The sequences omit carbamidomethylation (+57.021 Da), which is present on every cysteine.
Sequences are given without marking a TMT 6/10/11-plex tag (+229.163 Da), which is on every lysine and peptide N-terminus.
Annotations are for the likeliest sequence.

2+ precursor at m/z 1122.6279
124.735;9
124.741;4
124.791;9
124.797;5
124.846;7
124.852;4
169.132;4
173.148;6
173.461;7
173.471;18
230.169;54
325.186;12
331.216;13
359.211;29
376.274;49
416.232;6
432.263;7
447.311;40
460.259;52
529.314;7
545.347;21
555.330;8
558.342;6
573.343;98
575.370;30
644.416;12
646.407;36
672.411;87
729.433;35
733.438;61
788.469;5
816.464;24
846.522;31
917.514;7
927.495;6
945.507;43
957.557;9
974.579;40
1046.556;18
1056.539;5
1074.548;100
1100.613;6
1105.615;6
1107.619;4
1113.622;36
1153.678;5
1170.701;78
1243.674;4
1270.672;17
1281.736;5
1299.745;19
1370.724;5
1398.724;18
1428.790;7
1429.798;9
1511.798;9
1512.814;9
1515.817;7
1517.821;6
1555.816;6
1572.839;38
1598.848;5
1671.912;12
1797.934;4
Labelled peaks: {"b8": 1074.548, "b3": 573.343, "b4": 672.411, "y9": 1170.701, "y5": 733.438, "intact tag": 230.169, "b2": 460.259, "y1": 376.274, "b7": 945.507, "y7": 974.579, "y2": 447.311, "y13": 1572.839, "p-H2O^2": 1113.622, "y4": 646.407, "b5": 729.433, "y6": 846.522, "y3": 575.370, "b1": 359.211, "b6": 816.464, "a3": 545.347, "y10": 1299.745, "a8": 1046.556, "b11": 1398.724, "b10": 1270.672, "a1": 331.216, "PVQ internal": 325.186, "y14": 1671.912, "a4": 644.416, "y7-NH3": 957.557, "y11 13C": 1429.798, "b12 13C": 1512.814, "b12": 1511.798, "b3-H2O": 555.330, "y11": 1428.790, "a2": 432.263, "y12": 1515.817, "a7": 917.514, "b7-H2O": 927.495, "y13-NH3": 1555.816, "y3-NH3": 558.342, "b8-H2O": 1056.539, "b13": 1598.848, "y10-H2O": 1281.736, "a6": 788.469, "a11": 1370.724, "y9-NH3": 1153.678, "b15": 1797.934}
Interpretation: ETLVGSEEPVQLSAQAK
Probability: 0.99
Mods: only the fixed ones; Formula: C92[13C]8H168N22[15N]2O33; Residues the ladder does not order: P9-V10

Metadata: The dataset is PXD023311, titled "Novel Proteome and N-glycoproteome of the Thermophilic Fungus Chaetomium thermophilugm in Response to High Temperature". Species of origin: Thermochaetoides thermophila. Conditions of this sample: strain: CGMCC 3.17990; material: mycelium; medium: CCM medium; time: 3 days growth; temperature: 30, 50 and 55 °C mixed in one TMT set; fraction: 10. Digested with trypsin. Which instrument and fragmentation? Q Exactive Plus and HCD.